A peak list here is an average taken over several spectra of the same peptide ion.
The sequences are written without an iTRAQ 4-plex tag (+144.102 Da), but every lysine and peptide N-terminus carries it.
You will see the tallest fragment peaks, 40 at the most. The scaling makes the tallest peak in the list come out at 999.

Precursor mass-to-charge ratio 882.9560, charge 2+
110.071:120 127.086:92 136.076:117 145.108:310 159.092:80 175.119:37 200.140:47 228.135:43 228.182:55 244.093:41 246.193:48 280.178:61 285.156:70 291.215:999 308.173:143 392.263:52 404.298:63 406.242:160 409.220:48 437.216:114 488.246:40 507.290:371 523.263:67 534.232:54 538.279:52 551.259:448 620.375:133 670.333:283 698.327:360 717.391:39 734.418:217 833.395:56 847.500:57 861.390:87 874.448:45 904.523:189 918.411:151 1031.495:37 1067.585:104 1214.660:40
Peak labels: y_1 +K (291.215) | y_2 +D (406.242) | y_3 +T (507.290) | y_4 +I (620.375) | y_5 +N (734.418) | y_6 +I (847.500) | y_7 +G (904.523) | y_8 +Y (1067.585) | y_9 +F (1214.660) | b_1 +Y (308.173) | b_2 +E (437.216) | b_3 +N (551.259) | b_4 +F (698.327) | b_5 +Y (861.390) | b_6 +G (918.411) | b_7 +I (1031.495) | y_5-NH3 (717.391) | b_3-NH3 (534.232) | a_1 (280.178) | a_2 (409.220) | a_3 (523.263) | a_4 (670.333) | a_5 (833.395) | precursor-NH3++ (874.448) | IN-CO internal (200.140) | IN internal (228.135) | EN internal (244.093) | GIN internal (285.156) | immonium Y (136.076) | whole tag (145.108)
Candidates:
#1 YENFYGINITDK (0.99)
Formula: C76[13C]6H121N17[15N]2O24
Calculated mass: 1763.8974 Da
Cleavages seen: 11 of 11

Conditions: Taxon: Plasmodium falciparum. Peptides were fragmented with HCD.